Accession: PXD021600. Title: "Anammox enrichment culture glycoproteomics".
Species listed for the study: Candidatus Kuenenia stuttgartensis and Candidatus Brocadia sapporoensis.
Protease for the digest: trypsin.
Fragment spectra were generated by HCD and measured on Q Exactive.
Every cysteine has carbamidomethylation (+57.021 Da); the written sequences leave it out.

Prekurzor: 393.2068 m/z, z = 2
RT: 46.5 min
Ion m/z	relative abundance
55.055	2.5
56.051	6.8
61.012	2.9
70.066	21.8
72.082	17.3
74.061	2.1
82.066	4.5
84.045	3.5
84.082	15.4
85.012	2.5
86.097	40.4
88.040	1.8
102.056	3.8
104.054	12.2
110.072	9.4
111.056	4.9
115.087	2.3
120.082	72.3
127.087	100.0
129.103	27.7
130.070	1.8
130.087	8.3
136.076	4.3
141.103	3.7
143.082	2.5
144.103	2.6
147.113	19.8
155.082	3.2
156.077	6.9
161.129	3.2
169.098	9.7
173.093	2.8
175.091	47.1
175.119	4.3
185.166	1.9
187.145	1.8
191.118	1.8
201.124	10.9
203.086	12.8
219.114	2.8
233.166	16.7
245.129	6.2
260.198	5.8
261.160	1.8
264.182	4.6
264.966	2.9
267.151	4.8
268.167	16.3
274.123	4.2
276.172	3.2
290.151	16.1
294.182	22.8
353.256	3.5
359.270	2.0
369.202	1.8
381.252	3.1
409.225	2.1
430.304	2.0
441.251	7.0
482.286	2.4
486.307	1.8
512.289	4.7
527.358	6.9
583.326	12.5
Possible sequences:
  AMAAFFK, high, 99%
Modifications: none
Calculated mass: 784.3942 Da
Precursor mass error: +6.2 ppm
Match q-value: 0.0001
Source protein: Putative cytochrome c (CII) (cyt_C2, Q1PZB6)
Measured neutral mass: 784.399 Da
Stretches of unproven order: A1-M2
Peak identities: {"y1": 147.113, "y2": 294.182, "y3": 441.251, "y4": 512.289, "y5": 583.326, "b2": 203.086, "b3": 274.123, "y1-H2O": 129.103, "y1-NH3": 130.087, "y2-H2O": 276.172, "a2": 175.091, "internal AAF": 290.151, "immonium K-NH3": 84.082, "immonium M": 104.054, "immonium F": 120.082}